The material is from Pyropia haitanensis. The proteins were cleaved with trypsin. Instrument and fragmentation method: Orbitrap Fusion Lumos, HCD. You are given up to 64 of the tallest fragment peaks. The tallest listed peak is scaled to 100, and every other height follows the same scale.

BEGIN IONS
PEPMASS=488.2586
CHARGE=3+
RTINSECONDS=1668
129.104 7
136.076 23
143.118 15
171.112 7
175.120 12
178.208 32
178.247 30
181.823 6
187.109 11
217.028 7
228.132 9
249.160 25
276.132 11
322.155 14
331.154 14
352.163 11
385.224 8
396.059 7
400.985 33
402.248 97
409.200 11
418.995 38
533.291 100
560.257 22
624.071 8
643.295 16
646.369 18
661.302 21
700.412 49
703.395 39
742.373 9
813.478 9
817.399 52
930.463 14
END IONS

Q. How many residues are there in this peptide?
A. It has 14 residues.

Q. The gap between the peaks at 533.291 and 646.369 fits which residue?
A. The difference is 113.078, which corresponds to leucine or isoleucine (L/I), residue mass 113.084.

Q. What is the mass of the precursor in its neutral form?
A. Taking the proton mass 1.00728 off the m/z and then multiplying by 3 gives 1461.754 Da.

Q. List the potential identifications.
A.
* DVHHATVGIMGLGR: near certain, 99%

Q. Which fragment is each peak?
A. {"internal-GI-CO": 143.12, "internal-GI": 171.11, "y1": 175.12, "a2": 187.11, "b6-H2O++": 322.16, "b6++": 331.15, "b3": 352.16, "y4-NH3": 385.22, "y4": 402.25, "b8++": 409.20, "y5": 533.29, "b5": 560.26, "b6-H2O": 643.30, "y6": 646.37, "b6": 661.30, "y7": 703.40, "b7-H2O": 742.37, "b8": 817.40, "b9": 930.46}

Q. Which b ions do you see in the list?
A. b3, b5, b6, b8 and b9.